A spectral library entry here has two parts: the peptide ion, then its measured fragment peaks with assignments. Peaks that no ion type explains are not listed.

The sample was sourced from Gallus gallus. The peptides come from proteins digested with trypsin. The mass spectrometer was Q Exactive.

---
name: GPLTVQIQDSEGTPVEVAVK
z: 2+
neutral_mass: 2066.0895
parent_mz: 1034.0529
masses: [101.071,127.087,147.113,155.082,171.113,173.128,197.129,201.122,211.144,215.139,228.134,240.171,242.149,246.181,268.166,294.181,312.191,314.208,317.217,326.171,329.182,341.219,351.204,369.215,416.288,440.286,450.273,468.281,496.277,545.329,578.328,596.342,741.451,899.522,1115.583,1230.622,1341.644,1358.669]
heights: [213,254,322,440,107,73,118,89,77,120,105,179,139,186,234,273,122,187,341,311,246,198,560,392,201,248,538,315,207,231,281,165,1000,553,423,610,492,876]
ion: ["Q immonium","a2","y1","b2","internal VA","internal TV-CO","internal PV","internal TV","internal PL","internal LT","internal VQ","a3","internal QI","y2","b3","internal PLT-H2O","internal PLT","internal LTV","y3","internal PVE","internal TVQ","a4","b4-H2O","b4","y4","a5","b5-H2O","b5","internal PVEVA","y5","b6-H2O","b6","y7","y9","y11","y12","y13-NH3","y13"]
How sure: firm, 99%

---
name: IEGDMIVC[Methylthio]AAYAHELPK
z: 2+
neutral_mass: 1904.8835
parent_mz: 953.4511
masses: [104.053,110.072,129.103,136.076,147.113,215.137,243.134,244.161,267.109,300.156,302.098,304.097,338.142,380.193,415.175,417.182,433.139,451.230,501.208,518.227,528.215,546.222,623.351,694.386,857.444,928.484,999.522,1148.529,1230.565,1247.594,1360.661,1420.594]
heights: [156,310,470,213,196,519,425,551,134,158,284,231,182,135,522,165,300,115,149,269,148,447,269,210,201,254,210,868,112,1000,217,135]
ion: ["M immonium","H immonium","y1-H2O","Y immonium","y1","a2","b2","y2","internal HE","b3","internal EGD","internal GDM","internal AHE","internal HEL","b4","internal GDMI","internal EGDM","internal AHEL","internal YAHE","a5","b5-H2O","b5","y5","y6","y7","y8","y9","y10","y11-NH3","y11","y12","b13"]
How sure: firm, 99%

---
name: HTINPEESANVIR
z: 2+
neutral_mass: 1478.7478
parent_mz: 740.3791
masses: [110.072,175.119,187.144,197.130,211.119,215.140,221.104,239.115,334.189,352.197,448.231,466.240,659.383,731.376,788.425,1014.520,1111.536,1128.564,1241.649,1342.697]
heights: [1000,176,79,42,91,39,47,546,52,65,76,108,94,538,57,697,65,395,471,226]
ion: ["H immonium","y1","internal TI-CO","internal TI-H2O","a2","internal TI","b2-H2O","b2","b3-H2O","b3","b4-H2O","b4","y6","precursor-H2O++","y7","y9","y10-NH3","y10","y11","y12"]
How sure: firm, 99%

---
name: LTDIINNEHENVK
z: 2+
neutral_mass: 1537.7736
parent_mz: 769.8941
masses: [110.072,129.101,130.085,147.113,187.144,197.129,215.139,217.081,246.181,267.109,302.173,312.156,330.166,342.201,360.226,381.151,415.256,443.251,489.267,495.198,540.261,548.772,605.315,626.326,662.821,704.838,713.350,755.371,760.881,869.412,966.425,983.451,1096.537,1324.643]
heights: [171,171,97,215,231,145,224,97,70,47,31,512,1000,159,130,41,352,268,159,43,58,100,99,246,83,48,116,117,92,191,219,837,689,273]
ion: ["H immonium","y1-H2O","y1-NH3","y1","a2","b2-H2O","b2","internal TD","y2","internal EH","a3","b3-H2O","b3","internal DII","y3","internal NEH","a4","b4","y4","internal NNEH","y9-NH3++","y9++","y10++","y5","y11++","y12-NH3++","y12++","y6","precursor-H2O++","y7","y8-NH3","y8","y9","y11"]
How sure: firm, 99%